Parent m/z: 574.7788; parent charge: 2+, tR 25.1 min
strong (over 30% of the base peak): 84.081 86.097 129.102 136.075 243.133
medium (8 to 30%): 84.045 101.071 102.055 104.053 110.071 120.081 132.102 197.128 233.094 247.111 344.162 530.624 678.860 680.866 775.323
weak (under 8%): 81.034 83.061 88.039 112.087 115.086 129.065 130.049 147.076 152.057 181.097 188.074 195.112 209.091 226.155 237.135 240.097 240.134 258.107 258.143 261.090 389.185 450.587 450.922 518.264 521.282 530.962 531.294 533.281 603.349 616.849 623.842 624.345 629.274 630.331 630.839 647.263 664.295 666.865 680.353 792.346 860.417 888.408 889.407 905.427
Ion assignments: 132.102 is y1+ +I, 258.143 is b2+ +KE, 389.185 is b3+ +M, 647.263 is b5+ +EE, 775.323 is b6+ +Q, 888.408 is b7+ +I, 243.133 is y2-H2O+, 240.134 is b2-H2O+, 860.417 is a7+, 84.045 is imm(E-H2O), 84.081 is imm(K-NH3), 86.097 is imm(L/I), 101.071 is imm(Q), 102.055 is imm(E), 104.053 is imm(M), 889.407 is b7+ isotope
Match: KEMEEQIEI (0.99)
Mass error: -0.0 ppm; Share of listed intensity explained: 46%; Species: Homo sapiens; Precursor neutral mass: 1147.543 Da

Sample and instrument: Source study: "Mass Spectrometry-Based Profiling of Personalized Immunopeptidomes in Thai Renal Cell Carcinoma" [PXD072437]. The sample comes from Homo sapiens. Experimental condition: material: kidney tumour tissue; clinical group: renal cell carcinoma; extract: HLA class I immunopeptides (W6/32 immunoprecipitation); fraction: 2. A protease was not used on the sample before the peptides were measured. MS instrument: Q Exactive HF.